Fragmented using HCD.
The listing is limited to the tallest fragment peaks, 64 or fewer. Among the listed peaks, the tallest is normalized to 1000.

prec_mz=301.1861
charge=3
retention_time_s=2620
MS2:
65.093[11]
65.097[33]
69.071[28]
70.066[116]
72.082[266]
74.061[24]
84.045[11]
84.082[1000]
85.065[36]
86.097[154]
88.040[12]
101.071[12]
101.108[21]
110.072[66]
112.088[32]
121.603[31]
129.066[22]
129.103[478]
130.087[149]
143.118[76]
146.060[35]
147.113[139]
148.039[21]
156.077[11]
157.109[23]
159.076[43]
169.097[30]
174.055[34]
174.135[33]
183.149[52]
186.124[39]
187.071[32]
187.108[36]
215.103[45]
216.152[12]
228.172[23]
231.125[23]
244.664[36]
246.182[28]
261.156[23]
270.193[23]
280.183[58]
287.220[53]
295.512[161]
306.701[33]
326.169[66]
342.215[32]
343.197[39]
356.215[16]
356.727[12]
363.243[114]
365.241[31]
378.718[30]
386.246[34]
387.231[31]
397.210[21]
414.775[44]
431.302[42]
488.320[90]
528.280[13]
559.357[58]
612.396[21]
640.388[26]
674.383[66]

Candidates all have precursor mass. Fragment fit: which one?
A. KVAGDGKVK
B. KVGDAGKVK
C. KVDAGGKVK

It is C, KVDAGGKVK. The b and y ion matches total 9 for A, 9 for B and 14 for C.

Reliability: 0.90
Peak identities:
* 72.082 = V immonium
* 74.061 = y1++
* 84.082 = K-NH3 immonium
* 88.040 = D immonium
* 101.108 = a1+
* 129.103 = y1-H2O+
* 130.087 = y1-NH3+
* 147.113 = y1+
* 216.152 = y4++
* 228.172 = b2+
* 244.664 = y5++
* 246.182 = y2+
* 280.183 = y6++
* 295.512 = precursor-NH3+++
* 326.169 = b3-NH3+
* 342.215 = internal-GGKV
* 343.197 = b3+
* 378.718 = y8-NH3++
* 387.231 = y8++
* 397.210 = b4-NH3+
* 431.302 = y4+
* 488.320 = y5+
* 528.280 = b6+
* 559.357 = y6+
* 674.383 = y7+